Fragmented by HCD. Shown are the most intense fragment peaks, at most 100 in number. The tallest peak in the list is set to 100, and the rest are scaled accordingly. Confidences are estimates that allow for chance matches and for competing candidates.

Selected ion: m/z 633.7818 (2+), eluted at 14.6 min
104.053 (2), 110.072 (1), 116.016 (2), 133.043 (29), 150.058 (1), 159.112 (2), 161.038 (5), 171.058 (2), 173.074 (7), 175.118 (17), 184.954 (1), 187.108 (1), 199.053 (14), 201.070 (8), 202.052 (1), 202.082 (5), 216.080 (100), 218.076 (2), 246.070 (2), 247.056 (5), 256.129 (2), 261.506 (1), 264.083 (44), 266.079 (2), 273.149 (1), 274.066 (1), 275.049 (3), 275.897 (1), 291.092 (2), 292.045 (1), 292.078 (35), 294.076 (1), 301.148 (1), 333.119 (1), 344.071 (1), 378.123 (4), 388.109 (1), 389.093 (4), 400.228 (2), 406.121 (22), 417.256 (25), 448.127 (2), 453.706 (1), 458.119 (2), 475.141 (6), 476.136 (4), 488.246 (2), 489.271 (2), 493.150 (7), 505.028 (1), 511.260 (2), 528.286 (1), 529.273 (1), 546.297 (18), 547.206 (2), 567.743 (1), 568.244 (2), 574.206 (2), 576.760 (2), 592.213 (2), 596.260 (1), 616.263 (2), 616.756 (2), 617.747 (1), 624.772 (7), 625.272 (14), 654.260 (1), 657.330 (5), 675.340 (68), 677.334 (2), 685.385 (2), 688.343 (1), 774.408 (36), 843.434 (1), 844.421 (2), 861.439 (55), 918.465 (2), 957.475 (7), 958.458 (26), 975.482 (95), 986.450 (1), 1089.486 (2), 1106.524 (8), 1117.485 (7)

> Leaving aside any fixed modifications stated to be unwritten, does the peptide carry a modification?
Yes. On the peptide: carbamidomethylation on C1.

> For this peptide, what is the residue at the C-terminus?
The residue is asparagine (N).

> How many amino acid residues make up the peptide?
10 residues in total.

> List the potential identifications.
1. C[+57.0215]MNSVEEKRN: 0.99

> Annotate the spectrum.
975.48 is y8, 675.34 is y5, 861.44 is y7, 264.08 is a2, 774.41 is y6, 292.08 is b2, 133.04 is a1, 958.46 is y8-NH3, 417.26 is y3, 406.12 is b3, 546.30 is y4, 625.27 is parent-NH3^2+, 1106.52 is y9, 624.77 is parent-H2O^2+, 493.15 is b4, 957.48 is y8-H2O, 475.14 is b4-H2O, 657.33 is y5-H2O, 202.08 is internal NS, 378.12 is a3, 389.09 is b3-NH3, 574.21 is b5-H2O, 104.05 is Imm-M, 400.23 is y3-NH3, 488.25 is y8^2+, 844.42 is y7-NH3, 159.11 is internal SV-CO, 1089.49 is y9-NH3, 843.43 is y7-H2O, 274.07 is b2-H2O, 388.11 is b3-H2O, 528.29 is y4-H2O, 301.15 is internal NSV, 529.27 is y4-NH3, 187.11 is internal SV, 333.12 is internal MNS